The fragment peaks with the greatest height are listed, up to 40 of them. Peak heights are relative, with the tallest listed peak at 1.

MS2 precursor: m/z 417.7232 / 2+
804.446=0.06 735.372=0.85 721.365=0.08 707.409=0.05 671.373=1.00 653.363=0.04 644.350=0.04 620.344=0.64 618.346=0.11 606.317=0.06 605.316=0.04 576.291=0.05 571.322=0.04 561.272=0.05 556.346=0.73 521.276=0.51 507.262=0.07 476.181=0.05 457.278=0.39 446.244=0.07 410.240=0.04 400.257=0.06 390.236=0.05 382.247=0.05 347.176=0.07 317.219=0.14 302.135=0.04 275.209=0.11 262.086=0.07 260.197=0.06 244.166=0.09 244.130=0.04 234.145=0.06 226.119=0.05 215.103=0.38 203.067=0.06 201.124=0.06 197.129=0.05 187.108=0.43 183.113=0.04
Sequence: VDVGM(ox)GIK
Probability correct: 99%
Formula: C35H63N9O12S
Theoretical neutral mass: 833.4317 Da
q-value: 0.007
Taxon: Saccharomyces cerevisiae
Neutral mass: 833.432 Da
Assignments:
804.446=0.06(?) 735.372=0.85(y7+) 721.365=0.08(?) 707.409=0.05(?) 671.373=1.00(y7-CH4SO+) 653.363=0.04(?) 644.350=0.04(?) 620.344=0.64(y6+) 618.346=0.11(?) 606.317=0.06(?) 605.316=0.04(?) 576.291=0.05(?) 571.322=0.04(?) 561.272=0.05(?) 556.346=0.73(y6-CH4SO+) 521.276=0.51(y5+) 507.262=0.07(?) 476.181=0.05(?) 457.278=0.39(y5-CH4SO+) 446.244=0.07(y4-H2O+) 410.240=0.04(?) 400.257=0.06(y4-CH4SO+) 390.236=0.05(?) 382.247=0.05(?) 347.176=0.07(?) 317.219=0.14(y3+) 302.135=0.04(?) 275.209=0.11(?) 262.086=0.07(GM(ox)G internal) 260.197=0.06(y2+) 244.166=0.09(?) 244.130=0.04(?) 234.145=0.06(?) 226.119=0.05(?) 215.103=0.38(b2+) 203.067=0.06(?) 201.124=0.06(?) 197.129=0.05(?) 187.108=0.43(a2+) 183.113=0.04(?)

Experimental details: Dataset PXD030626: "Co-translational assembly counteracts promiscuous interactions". The sample under study is from Saccharomyces cerevisiae. Sample conditions: material: affinity pull-down eluate. The digesting enzyme was trypsin. Spectra from Orbitrap Fusion Lumos. Fragment peaks have been charge-reduced to 1+ wherever their charge could be determined.